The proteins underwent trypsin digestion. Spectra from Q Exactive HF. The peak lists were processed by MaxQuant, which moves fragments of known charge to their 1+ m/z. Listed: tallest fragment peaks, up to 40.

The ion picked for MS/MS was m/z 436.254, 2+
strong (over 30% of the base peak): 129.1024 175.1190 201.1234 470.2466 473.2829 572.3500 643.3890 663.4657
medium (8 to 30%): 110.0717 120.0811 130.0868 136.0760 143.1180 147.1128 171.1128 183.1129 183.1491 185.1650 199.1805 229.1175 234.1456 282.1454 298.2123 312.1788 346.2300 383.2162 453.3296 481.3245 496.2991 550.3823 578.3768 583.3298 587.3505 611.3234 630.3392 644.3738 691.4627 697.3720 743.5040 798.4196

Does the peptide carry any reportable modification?
No, nothing to report.

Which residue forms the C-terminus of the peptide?
Arginine (R).

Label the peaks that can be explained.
{"175.1190": "y1", "473.2829": "y4", "572.3500": "y5", "643.3890": "y6", "229.1175": "b2", "282.1454": "b3-18", "201.1234": "a2"}

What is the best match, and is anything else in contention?
#1 EVAVGLQR [high]

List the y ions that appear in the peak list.
y1, y4, y5 and y6.

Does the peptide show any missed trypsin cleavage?
None present.

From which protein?
Glycosyltransferase (LOC100838533, I1GTF7), residues 286 to 293 (not unique: other genes encoding it, 1).

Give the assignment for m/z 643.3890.
m/z 643.3890 is due to y6, that is, the last 6 residues (AVGLQR), charge 1+.